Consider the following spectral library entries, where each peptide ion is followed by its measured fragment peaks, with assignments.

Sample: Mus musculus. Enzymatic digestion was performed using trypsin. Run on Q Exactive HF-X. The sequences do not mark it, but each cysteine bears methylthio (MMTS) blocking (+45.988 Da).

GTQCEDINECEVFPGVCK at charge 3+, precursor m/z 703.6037
101.0715	20	imm Q
102.0555	22	imm E
105.0665	4	?
110.0718	8	?
113.0715	5	?
120.0812	29	imm F
122.0097	16	?
130.0654	19	?
131.0820	17	a2
132.0811	9	?
141.0660	12	b2-18
147.1130	4	y1
155.0817	11	internal PG
159.0766	7	b2
159.0919	78	?
171.1494	8	?
199.0715	5	?
201.1235	8	internal DI-28
216.0984	8	internal NE-28
219.1496	4	?
226.0824	7	internal NE-18
226.1553	7	?
229.1184	8	internal DI
244.0930	10	internal NE
251.0517	6	internal CE-28
254.1501	14	internal PGV
258.1604	10	?
269.1250	11	b3-18
279.0470	13	internal CE
287.1359	5	b3
296.1099	26	y2
373.2237	7	?
394.0738	7	internal CED
401.2179	6	internal VFPG
403.1464	8	internal PGVC
452.1996	9	y4
504.1224	5	?
505.1048	6	?
522.1326	6	internal QCED
531.2420	6	?
549.2531	100	y5
662.1946	5	b6-18
694.6537	4	?
696.3215	46	y6
737.3423	5	?
770.6992	4	?
775.2734	6	b7-18
795.3898	21	y7
924.4344	13	y8
1073.4265	7	y9
Probability: 99%

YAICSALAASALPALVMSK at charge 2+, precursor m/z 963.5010
120.0812	6	?
136.0759	11	imm Y
169.0974	9	?
207.1130	11	a2
212.8383	5	?
213.4439	14	?
234.1451	11	y2
235.1093	26	b2
282.1807	16	internal ALP
283.1406	5	?
290.0631	11	internal CSA-18
308.0734	7	internal CSA
348.1920	12	b3
353.2546	9	?
365.1852	16	y3
375.1659	12	?
381.2499	17	internal PALV
414.2348	9	?
453.1257	5	?
464.2532	14	y4
474.1838	7	?
488.2493	8	?
492.1925	6	?
524.1639	7	?
531.7046	6	?
542.1724	6	?
577.3419	9	y5
655.2595	14	b6
676.3190	8	?
745.4287	80	y7
774.6790	9	?
792.6848	9	?
810.6980	6	?
856.7543	46	?
858.5146	14	y8
858.7392	9	?
874.7656	100	?
876.7457	9	?
892.7758	58	?
894.7580	16	?
910.7855	8	?
929.5553	7	y9
931.6131	6	?
976.9329	6	?
1016.5813	19	y10
1087.6158	32	y11
1158.6587	25	y12
1292.9674	7	?
1777.5603	7	?
1934.5759	7	?
Probability: 99%

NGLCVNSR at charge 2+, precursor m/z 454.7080
110.9212	10	?
126.2002	7	?
126.2048	8	?
127.0507	7	?
140.3896	6	?
143.1188	8	?
144.0770	14	a2
148.1111	7	?
161.9129	7	?
172.0721	44	b2
183.1279	7	?
223.1080	8	?
226.1196	10	?
240.1345	9	?
249.0722	8	internal CV
251.1023	6	?
268.1288	9	b3-17
285.1564	22	b3
302.1826	17	?
349.9753	7	?
376.1956	12	y3
475.2636	23	y4
606.9360	7	?
624.2603	100	y5
794.3656	12	y7
804.3530	11	?
865.5254	7	?
877.4416	7	?
Probability: 99%

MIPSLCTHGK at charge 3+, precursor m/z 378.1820
104.0534	22	imm M
110.0717	18	imm H
122.0097	2	?
124.1124	2	?
129.1024	6	y1-18
130.0863	2	y1-17
132.0482	2	?
136.0760	6	?
143.1179	3	?
147.1129	2	y1
157.0973	20	internal PS-28
167.0816	7	internal PS-18
169.1339	3	?
172.1156	57	?
173.1287	14	internal SL-28
185.0924	16	internal PS
186.1239	2	y2-18
195.0879	4	internal HG
201.1237	5	internal SL
204.1342	10	y2
213.0987	3	?
214.3502	2	?
214.3590	2	?
217.1372	100	a2
239.1141	5	internal TH
245.1321	7	b2
266.1615	2	?
280.1660	5	internal IPS-18
298.1767	2	internal IPS
323.1833	4	y3-18
329.1463	2	?
341.1933	20	y3
388.1111	4	internal CTH
393.1637	2	?
396.1800	2	y7^2
442.2412	5	y4
473.1983	2	?
558.2192	2	?
560.2323	4	?
570.2170	3	?
588.2274	3	?
591.2392	20	y5
645.2484	3	?
704.3228	16	y6
773.3437	2	y7-18
791.3550	35	y7
888.4045	8	?
888.4076	11	y8
Probability: 99%